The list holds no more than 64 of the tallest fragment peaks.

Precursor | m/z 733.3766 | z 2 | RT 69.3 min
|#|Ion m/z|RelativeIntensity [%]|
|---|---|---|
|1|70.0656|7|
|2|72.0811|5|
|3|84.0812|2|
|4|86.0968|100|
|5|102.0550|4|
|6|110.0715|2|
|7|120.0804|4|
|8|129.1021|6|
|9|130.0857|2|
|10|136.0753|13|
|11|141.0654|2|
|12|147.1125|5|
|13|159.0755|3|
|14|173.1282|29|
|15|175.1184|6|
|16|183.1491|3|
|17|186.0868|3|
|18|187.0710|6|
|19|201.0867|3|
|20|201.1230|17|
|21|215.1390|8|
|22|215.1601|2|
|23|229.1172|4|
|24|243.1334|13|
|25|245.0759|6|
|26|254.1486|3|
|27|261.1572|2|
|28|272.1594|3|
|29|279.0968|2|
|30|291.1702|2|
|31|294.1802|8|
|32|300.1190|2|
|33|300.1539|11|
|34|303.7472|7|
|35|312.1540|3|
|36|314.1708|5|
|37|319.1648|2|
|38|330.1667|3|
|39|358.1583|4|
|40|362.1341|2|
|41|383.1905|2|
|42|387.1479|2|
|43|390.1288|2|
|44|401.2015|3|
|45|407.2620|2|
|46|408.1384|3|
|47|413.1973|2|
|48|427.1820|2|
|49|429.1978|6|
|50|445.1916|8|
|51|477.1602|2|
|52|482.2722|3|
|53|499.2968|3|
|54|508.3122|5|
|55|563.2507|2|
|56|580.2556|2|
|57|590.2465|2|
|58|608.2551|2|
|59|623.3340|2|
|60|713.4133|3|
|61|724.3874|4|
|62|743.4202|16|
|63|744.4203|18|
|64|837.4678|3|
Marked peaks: 84.0812 = immonium K-NH3, 86.0968 = immonium L/I, 102.0550 = immonium E, 120.0804 = immonium F, 129.1021 = y1-H2O+, 130.0857 = y1-NH3+, 147.1125 = y1+, 159.0755 = a2+, 187.0710 = b2+, 201.0867 = int EA, 201.1230 = int DL-CO, 215.1390 = int LT, 229.1172 = int DL, 243.1334 = int LE, 261.1572 = int IF, 272.1594 = a3+, 294.1802 = y2+, 300.1539 = b3+, 312.1540 = int LTD-H2O, 314.1708 = int LEA, 330.1667 = int LTD, 358.1583 = int DLE, 401.2015 = a4+, 407.2620 = y3+, 429.1978 = b4+, 508.3122 = y4+, 623.3340 = y5+, 724.3874 = y6+, 837.4678 = y7+
Peptide: ADLEAELTDTIFK
Certainty: near certain
Alternatives: none in contention
Modifications: none
Elemental formula: C65H104N14O24
Precursor mass error: +2.6 ppm
Intensity explained: 59%
Bond coverage: 10 of 12
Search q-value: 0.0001
Protein: HD-superfamily hydrolase (FTRO_0021370, A0A3F3H7J5)
Location: 110-122
Species: Fructobacillus tropaeoli

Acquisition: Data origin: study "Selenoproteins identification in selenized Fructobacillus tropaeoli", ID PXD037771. Origin (species): Fructobacillus tropaeoli. Sample details: strain: CRL 2034; material: cell-free extract; medium: MRSf; time: 24 h growth; extract: size-exclusion chromatography selenium peak fraction, trypsin digest. Protease used: trypsin. Fragmentation: HCD; instrument: Q Exactive HF.